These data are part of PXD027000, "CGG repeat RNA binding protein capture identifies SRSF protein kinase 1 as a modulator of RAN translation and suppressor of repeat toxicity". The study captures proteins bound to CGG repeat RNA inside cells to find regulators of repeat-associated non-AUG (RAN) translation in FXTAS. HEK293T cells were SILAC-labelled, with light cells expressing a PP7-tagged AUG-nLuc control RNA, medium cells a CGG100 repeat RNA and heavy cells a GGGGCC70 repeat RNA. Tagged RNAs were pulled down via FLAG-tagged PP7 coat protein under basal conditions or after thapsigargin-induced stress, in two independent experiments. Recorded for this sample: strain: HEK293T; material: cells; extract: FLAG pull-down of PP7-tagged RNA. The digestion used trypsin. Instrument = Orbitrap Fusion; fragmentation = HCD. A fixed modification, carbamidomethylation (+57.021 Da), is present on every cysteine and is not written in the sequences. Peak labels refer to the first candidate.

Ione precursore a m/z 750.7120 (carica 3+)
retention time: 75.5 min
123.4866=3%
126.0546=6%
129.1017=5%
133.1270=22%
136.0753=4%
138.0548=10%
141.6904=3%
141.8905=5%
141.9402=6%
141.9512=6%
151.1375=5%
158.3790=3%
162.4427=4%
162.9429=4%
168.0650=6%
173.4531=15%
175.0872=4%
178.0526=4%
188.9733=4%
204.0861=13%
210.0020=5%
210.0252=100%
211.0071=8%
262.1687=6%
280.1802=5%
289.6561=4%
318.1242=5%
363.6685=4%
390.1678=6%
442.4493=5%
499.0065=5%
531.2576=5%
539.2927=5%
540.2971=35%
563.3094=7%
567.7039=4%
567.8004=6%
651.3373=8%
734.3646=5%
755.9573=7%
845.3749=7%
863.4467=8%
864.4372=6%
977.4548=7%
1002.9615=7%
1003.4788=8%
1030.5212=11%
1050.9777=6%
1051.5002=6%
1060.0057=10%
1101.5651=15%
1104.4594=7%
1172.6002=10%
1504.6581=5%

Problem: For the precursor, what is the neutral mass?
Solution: Taking the proton mass 1.00728 off the m/z and then multiplying by 3 gives 2249.114 Da.

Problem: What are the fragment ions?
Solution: 133.1270 (y1-H2O), 136.0753 (imm(Y)), 151.1375 (y1), 262.1687 (y2-H2O), 280.1802 (y2), 390.1678 (PYE internal), 531.2576 (b9-NH3²⁺), 540.2971 (y4), 563.3094 (b5), 977.4548 (b17-NH3²⁺), 1002.9615 (y17²⁺), 1030.5212 (y8), 1101.5651 (y9), 1172.6002 (y10)

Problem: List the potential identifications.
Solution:
  K[Label:2H(4)]LGEMWNNTAADDK[Label:2H(4)]QPYEK[Label:2H(4)] | 99%

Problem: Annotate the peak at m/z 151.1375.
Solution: m/z 151.1375 is identified as y1, representing the last residue (K), charge 1+.

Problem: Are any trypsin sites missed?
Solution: Zero.